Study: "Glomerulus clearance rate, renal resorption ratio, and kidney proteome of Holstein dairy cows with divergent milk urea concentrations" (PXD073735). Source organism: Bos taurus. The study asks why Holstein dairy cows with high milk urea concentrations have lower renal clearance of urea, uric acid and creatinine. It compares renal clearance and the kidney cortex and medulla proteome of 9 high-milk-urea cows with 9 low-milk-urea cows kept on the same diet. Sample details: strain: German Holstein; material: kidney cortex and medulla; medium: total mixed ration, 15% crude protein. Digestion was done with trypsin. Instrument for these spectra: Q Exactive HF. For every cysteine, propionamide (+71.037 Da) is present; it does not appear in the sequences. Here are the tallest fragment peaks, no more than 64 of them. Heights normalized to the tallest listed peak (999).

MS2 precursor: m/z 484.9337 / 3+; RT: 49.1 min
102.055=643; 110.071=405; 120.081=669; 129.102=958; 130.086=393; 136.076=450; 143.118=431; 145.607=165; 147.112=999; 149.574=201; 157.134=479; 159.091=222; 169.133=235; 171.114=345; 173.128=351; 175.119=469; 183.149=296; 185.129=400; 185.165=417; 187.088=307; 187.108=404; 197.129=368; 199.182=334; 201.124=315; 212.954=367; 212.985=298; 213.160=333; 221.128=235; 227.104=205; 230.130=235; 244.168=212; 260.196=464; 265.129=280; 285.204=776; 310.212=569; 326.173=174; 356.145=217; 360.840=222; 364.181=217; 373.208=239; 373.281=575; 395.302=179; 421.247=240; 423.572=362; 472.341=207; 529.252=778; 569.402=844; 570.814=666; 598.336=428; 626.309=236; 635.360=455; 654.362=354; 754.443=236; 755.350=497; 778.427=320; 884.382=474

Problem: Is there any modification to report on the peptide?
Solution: No, there is none to report.

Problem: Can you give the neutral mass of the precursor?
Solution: The value is 1451.779 Da, the product of (m/z − 1.00728) and 3.

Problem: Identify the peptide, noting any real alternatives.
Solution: AWRDPEEPVLLK [secure]

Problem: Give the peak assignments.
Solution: 102.055 is immonium E | 129.102 is y1-H2O | 130.086 is y1-NH3 | 147.112 is y1 | 159.091 is immonium W | 230.130 is a2 | 260.196 is y2 | 265.129 is b4++ | 285.204 is y5++ | 310.212 is PVL internal | 326.173 is EPV internal | 356.145 is PEE internal | 373.281 is y3 | 529.252 is b4 | 569.402 is y5 | 598.336 is y10++ | 626.309 is b5 | 755.350 is b6 | 884.382 is b7

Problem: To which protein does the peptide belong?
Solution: Aldo-keto reductase family 1 member A1 (AKR1A1, Q3ZCJ2), residues 219 to 230.

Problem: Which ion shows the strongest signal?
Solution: The signal at m/z 147.112 corresponds to y1, namely the last residue (K), charge 1+.

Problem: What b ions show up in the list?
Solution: b4, b5, b6 and b7.

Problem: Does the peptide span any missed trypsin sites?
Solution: Missed cleavage count: 1; located after R3.